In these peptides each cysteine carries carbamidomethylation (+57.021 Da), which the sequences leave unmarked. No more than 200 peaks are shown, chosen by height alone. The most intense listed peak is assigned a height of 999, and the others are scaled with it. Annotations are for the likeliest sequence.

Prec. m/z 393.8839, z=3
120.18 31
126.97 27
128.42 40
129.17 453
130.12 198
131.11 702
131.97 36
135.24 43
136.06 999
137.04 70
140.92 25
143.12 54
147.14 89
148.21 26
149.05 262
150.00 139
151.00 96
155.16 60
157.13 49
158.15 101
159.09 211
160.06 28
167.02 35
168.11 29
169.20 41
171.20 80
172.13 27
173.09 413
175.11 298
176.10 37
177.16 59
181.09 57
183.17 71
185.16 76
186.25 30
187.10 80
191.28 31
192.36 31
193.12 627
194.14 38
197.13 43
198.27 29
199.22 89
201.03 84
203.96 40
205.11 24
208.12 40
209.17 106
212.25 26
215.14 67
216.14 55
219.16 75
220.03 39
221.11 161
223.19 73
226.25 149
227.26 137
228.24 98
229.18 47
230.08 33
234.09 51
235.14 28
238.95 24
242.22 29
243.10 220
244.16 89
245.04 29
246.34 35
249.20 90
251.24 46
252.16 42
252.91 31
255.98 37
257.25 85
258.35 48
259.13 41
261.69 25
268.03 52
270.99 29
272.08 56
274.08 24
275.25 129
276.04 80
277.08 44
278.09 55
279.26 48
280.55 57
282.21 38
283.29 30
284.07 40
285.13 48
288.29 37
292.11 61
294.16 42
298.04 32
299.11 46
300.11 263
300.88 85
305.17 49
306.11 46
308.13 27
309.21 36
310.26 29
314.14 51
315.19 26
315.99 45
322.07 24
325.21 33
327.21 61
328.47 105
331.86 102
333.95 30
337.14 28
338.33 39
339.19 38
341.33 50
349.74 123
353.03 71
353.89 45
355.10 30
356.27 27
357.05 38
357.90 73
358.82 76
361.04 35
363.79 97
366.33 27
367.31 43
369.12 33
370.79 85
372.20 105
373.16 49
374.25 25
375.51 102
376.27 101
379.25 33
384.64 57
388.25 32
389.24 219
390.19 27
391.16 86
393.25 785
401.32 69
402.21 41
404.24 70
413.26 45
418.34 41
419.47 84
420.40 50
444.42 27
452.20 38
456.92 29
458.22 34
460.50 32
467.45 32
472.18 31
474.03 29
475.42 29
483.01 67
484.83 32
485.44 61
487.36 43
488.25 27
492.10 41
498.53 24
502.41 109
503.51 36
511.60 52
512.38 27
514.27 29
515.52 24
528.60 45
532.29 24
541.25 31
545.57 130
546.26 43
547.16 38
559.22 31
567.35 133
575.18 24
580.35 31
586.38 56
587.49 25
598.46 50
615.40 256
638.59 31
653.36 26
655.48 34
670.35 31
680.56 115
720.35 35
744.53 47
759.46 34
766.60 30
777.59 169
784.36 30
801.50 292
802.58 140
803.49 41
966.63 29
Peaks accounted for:
147.14,y1
275.25,y2
389.24,y3
502.41,y4
615.40,y5
801.50,y7
159.09,b2
129.17,y1-H2O
257.25,y2-H2O
372.20,y3-NH3
131.11,a2
136.06,imm. Y
390.19,y3 13C
503.51,y4 13C
802.58,y7 13C
Best match: SAGYGELLNKK, 99%
Modified residues: none
Elemental formula: C52H86N14O17
Monoisotopic mass: 1178.6295 Da
Precursor error: +0.3 ppm
Intensity explained: 24%
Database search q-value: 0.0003

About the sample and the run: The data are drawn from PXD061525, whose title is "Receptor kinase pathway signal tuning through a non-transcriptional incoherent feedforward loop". The sample under study is from Arabidopsis thaliana. Sample details: treatment: CLE45 peptide; material: seedlings; dose: 20 nM; time: 2 h treatment; extract: anti-GFP immunoprecipitate, MAKR5 gel band 60-100 kDa. For digestion, trypsin was used. Spectra from Orbitrap Fusion. Fragment tolerance: 0.5 m/z.